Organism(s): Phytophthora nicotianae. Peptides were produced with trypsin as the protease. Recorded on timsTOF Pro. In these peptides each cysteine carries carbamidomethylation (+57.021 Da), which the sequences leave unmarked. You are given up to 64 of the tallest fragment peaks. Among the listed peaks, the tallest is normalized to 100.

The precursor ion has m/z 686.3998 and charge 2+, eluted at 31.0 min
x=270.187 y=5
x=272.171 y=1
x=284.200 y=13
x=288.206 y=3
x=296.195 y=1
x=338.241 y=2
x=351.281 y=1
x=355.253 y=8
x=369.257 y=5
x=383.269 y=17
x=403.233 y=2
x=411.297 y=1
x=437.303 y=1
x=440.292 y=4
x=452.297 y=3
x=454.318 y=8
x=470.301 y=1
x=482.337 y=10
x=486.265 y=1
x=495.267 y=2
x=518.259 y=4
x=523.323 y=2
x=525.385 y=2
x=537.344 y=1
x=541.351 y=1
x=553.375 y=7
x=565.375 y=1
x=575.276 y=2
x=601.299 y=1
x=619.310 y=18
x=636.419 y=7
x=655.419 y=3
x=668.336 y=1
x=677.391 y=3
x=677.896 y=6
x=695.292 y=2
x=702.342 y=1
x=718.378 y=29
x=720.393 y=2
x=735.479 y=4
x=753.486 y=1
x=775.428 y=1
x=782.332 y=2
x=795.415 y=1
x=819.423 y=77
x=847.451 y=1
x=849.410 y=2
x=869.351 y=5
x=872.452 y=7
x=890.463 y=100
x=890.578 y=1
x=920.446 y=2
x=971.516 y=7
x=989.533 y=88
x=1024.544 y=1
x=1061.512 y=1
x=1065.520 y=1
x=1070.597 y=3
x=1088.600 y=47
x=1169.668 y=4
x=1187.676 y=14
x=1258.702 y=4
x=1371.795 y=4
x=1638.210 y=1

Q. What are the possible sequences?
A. IAVVVATVTDDIR, very strong

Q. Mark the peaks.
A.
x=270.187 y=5 ?
x=272.171 y=1 ?
x=284.200 y=13 b3
x=288.206 y=3 y2
x=296.195 y=1 ?
x=338.241 y=2 ?
x=351.281 y=1 ?
x=355.253 y=8 ?
x=369.257 y=5 ?
x=383.269 y=17 b4
x=403.233 y=2 y3
x=411.297 y=1 ?
x=437.303 y=1 ?
x=440.292 y=4 ?
x=452.297 y=3 ?
x=454.318 y=8 ?
x=470.301 y=1 ?
x=482.337 y=10 b5
x=486.265 y=1 y9-H2O++
x=495.267 y=2 y9++
x=518.259 y=4 y4
x=523.323 y=2 ?
x=525.385 y=2 ?
x=537.344 y=1 ?
x=541.351 y=1 ?
x=553.375 y=7 b6
x=565.375 y=1 ?
x=575.276 y=2 ?
x=601.299 y=1 y5-H2O
x=619.310 y=18 y5
x=636.419 y=7 b7-H2O
x=655.419 y=3 ?
x=668.336 y=1 ?
x=677.391 y=3 precursor-H2O++
x=677.896 y=6 precursor-NH3++
x=695.292 y=2 ?
x=702.342 y=1 ?
x=718.378 y=29 y6
x=720.393 y=2 ?
x=735.479 y=4 b8-H2O
x=753.486 y=1 b8
x=775.428 y=1 ?
x=782.332 y=2 ?
x=795.415 y=1 ?
x=819.423 y=77 y7
x=847.451 y=1 ?
x=849.410 y=2 ?
x=869.351 y=5 ?
x=872.452 y=7 y8-H2O
x=890.463 y=100 y8
x=890.578 y=1 ?
x=920.446 y=2 ?
x=971.516 y=7 y9-H2O
x=989.533 y=88 y9
x=1024.544 y=1 ?
x=1061.512 y=1 ?
x=1065.520 y=1 ?
x=1070.597 y=3 y10-H2O
x=1088.600 y=47 y10
x=1169.668 y=4 y11-H2O
x=1187.676 y=14 y11
x=1258.702 y=4 y12
x=1371.795 y=4 precursor
x=1638.210 y=1 ?

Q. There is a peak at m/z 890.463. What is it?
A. The peak at m/z 890.463 belongs to y8, i.e. the last 8 residues (ATVTDDIR), charge 1+.